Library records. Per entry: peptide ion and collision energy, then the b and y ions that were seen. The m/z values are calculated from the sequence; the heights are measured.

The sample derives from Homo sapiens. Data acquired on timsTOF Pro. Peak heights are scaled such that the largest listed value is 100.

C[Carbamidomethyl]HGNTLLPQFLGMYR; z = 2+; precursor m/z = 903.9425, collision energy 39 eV
298.0968;66 "b2" | 338.1823;60 "y2" | 355.1183;38 "b3" | 469.1612;65 "b4" | 469.2228;17 "y3" | 526.2442;75 "y4" | 570.2089;29 "b5" | 639.3283;36 "y5" | 683.2930;31 "b6" | 786.3967;21 "y6"
796.3770;100 "b7" | 914.4553;39 "y7" | 1011.5081;66 "y8" | 1021.4884;9 "b9" | 1124.5922;17 "y9" | 1168.5568;8 "b10" | 1281.6409;39 "b11" | 1338.7239;31 "y11"

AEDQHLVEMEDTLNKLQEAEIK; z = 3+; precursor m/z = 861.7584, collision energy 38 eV
260.1969;52 "y2" | 316.1139;46 "b3" | 389.2395;48 "y3" | 444.1725;56 "b4" | 460.2766;29 "y4" | 479.7820;87 "y8²⁺" | 536.8035;90 "y9²⁺" | 581.2314;55 "b5" | 589.3192;37 "y5" | 643.8694;62 "y11²⁺"
649.2719;55 "b11²⁺" | 694.3155;12 "b6" | 717.3777;100 "y6" | 793.3839;27 "b7" | 830.4618;29 "y7" | 831.4244;27 "y14²⁺" | 877.4067;60 "b15²⁺" | 895.9457;64 "y15²⁺" | 922.4265;36 "b8" | 945.4799;60 "y16²⁺"
997.9780;37 "b17²⁺" | 1002.0219;35 "y17²⁺" | 1070.5514;68 "y18²⁺" | 1072.5997;14 "y9" | 1134.5807;42 "y19²⁺" | 1162.5392;68 "b20²⁺" | 1182.5095;13 "b10" | 1185.6837;45 "y10" | 1192.0941;60 "y20²⁺" | 1219.0812;35 "b21²⁺"
1297.5365;12 "b11" | 1398.5842;14 "b12"

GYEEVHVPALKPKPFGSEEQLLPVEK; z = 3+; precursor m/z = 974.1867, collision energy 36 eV
375.2238;88 "y3" | 479.1772;88 "b4" | 715.3046;47 "b6" | 814.3730;77 "b7" | 1054.0935;100 "y19²⁺"

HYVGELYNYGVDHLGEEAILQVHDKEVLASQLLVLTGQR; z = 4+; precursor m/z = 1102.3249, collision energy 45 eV
301.1295;64 "b2" | 360.1990;45 "y3" | 400.1979;87 "b3" | 457.2194;13 "b4" | 461.2467;100 "y4" | 570.2615;79 "b9²⁺" | 574.3307;83 "y5" | 673.3992;65 "y6" | 699.3461;47 "b6" | 786.4832;42 "y7"
830.8914;29 "b14²⁺" | 1027.6259;96 "y9" | 1114.6578;16 "y10" | 1295.6055;14 "b11" | 1397.8475;49 "y13"

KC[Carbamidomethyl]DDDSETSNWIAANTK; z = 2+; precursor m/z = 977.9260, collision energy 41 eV
362.2034;100 "y3" | 433.2405;67 "y4" | 504.2776;38 "y5" | 617.3617;67 "y6" | 634.2137;81 "b5" | 803.4410;86 "y7" | 917.4839;44 "y8" | 1451.5743;75 "b12"

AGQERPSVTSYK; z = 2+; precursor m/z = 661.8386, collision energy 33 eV
310.1761;33 "y2" | 386.1670;46 "b4" | 397.2082;100 "y3" | 498.2558;42 "y4" | 542.2681;56 "b5" | 639.3209;70 "b6" | 684.3563;13 "y6" | 726.3529;23 "b7" | 781.4091;12 "y7" | 825.4213;26 "b8"
926.4690;23 "b9" | 1013.5010;58 "b10" | 1066.5527;35 "y9" | 1176.5643;51 "b11"

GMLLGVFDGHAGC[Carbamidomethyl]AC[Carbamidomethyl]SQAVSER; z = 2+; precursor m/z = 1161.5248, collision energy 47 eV
391.1936;100 "y3" | 472.2588;73 "b5" | 490.2620;64 "y4" | 561.2991;15 "y5" | 718.3956;15 "b7" | 833.4226;31 "b8" | 1167.4882;16 "y10" | 1295.5468;42 "y12"

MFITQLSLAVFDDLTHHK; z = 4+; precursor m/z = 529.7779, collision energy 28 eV
279.1162;53 "b2" | 284.1717;36 "y2" | 421.2306;30 "y3" | 493.2479;63 "b4" | 506.7460;29 "y8²⁺" | 522.2783;18 "y4" | 556.2802;16 "y9²⁺" | 591.7988;38 "y10²⁺" | 621.3065;59 "b5" | 635.3624;53 "y5"
648.3408;48 "y11²⁺" | 691.8568;53 "y12²⁺" | 734.3906;55 "b6" | 750.3893;100 "y6" | 865.4163;41 "y7" | 1012.4847;74 "y8"